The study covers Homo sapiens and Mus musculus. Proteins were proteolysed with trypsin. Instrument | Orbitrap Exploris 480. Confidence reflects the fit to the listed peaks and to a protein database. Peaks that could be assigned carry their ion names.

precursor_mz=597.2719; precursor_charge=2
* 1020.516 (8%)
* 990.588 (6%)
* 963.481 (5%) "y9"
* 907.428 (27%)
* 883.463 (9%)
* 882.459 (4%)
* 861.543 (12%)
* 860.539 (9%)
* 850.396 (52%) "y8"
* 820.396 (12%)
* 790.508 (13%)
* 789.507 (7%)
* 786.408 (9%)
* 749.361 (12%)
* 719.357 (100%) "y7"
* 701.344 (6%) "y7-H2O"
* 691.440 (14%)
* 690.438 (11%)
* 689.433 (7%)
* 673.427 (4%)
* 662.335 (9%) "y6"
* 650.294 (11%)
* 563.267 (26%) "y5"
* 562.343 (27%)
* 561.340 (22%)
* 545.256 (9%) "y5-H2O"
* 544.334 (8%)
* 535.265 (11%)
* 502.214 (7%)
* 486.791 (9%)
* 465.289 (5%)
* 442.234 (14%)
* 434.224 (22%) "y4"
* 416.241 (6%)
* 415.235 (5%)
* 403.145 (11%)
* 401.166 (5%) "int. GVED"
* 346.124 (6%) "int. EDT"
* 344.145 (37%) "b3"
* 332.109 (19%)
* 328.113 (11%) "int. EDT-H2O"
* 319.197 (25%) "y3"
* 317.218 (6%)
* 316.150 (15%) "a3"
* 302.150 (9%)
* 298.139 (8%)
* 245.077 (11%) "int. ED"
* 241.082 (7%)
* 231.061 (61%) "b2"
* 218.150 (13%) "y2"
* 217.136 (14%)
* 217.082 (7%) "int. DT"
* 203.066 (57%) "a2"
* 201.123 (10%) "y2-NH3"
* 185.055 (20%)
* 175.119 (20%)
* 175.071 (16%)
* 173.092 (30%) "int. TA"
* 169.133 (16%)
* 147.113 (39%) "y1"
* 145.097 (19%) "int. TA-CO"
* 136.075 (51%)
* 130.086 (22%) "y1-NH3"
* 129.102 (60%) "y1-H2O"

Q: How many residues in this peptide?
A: Length: 11 residues.

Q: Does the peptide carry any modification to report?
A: No modification to report.

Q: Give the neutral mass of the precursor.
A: It comes to 1192.529 Da, via (m/z − 1.00728) × 2.

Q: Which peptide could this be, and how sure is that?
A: DDLMGVEDTAK (99%)
Probably co-isolated: SDEAVKPFGLK, 2+, precursor 595.82. Ions: y3 317.22, b3 332.11, b4 403.15, b5 502.21, y5 561.34, y6 689.43